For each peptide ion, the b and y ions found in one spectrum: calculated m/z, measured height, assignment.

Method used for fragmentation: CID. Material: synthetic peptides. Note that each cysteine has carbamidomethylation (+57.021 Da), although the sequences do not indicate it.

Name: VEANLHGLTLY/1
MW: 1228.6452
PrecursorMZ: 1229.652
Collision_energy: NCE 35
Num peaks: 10
527.282 4 b5
664.341 50 b6
703.377 34 y6
721.363 29 b7
816.461 13 y7
834.447 76 b8
930.504 6 y8
935.495 52 b9
1001.541 22 y9
1048.579 100 b10

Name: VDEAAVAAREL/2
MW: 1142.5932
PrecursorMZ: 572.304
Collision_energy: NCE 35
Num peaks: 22
215.103 4 b2
261.145 7 y2
329.698 5 y6(2+)
344.145 4 b3
415.182 10 b4
417.246 27 y3
442.235 17 b9(2+)
465.256 2 y9(2+)
486.219 33 b5
488.283 55 y4
506.757 100 b10(2+)
522.770 2 y10(2+)
559.320 72 y5
585.288 27 b6
656.325 29 b7
658.388 47 y6
727.362 20 b8
729.425 25 y7
800.462 9 y8
883.463 41 b9
929.505 6 y9
1012.506 22 b10

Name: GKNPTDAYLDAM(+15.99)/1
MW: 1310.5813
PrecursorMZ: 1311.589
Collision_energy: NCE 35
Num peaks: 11
465.201 3 y4
498.267 5 b5
613.294 45 b6
684.331 18 b7
699.302 5 y6
847.394 100 b8
915.376 5 y8
960.479 26 b9
1012.429 29 y9
1075.505 37 b10
1146.543 32 b11

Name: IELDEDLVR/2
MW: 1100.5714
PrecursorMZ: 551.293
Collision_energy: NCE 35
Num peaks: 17
175.119 2 y1
243.134 32 b2
274.187 3 y2
356.218 5 b3
387.271 3 y3
430.230 4 y7(2+)
471.245 4 b4
494.751 2 y8(2+)
502.298 6 y4
600.288 2 b5
631.341 10 y5
715.314 2 b6
746.368 27 y6
828.399 2 b7
859.452 100 y7
927.467 4 b8
988.495 7 y8

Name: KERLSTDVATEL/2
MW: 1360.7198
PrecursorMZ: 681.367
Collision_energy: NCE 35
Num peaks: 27
258.145 2 b2
261.145 8 y2
358.208 2 b6(2+)
362.192 7 y3
414.246 4 b3
415.722 5 b7(2+)
433.229 6 y4
465.256 9 b8(2+)
500.775 17 b9(2+)
527.330 9 b4
532.298 11 y5
551.299 73 b10(2+)
614.362 8 b5
615.820 100 b11(2+)
617.320 13 y11(2+)
647.325 2 y6
715.410 4 b6
748.372 2 y7
830.437 47 b7
835.404 3 y8
929.505 41 b8
948.488 8 y9
1000.542 52 b9
1101.590 28 b10
1104.589 4 y10
1230.632 1 b11
1233.632 7 y11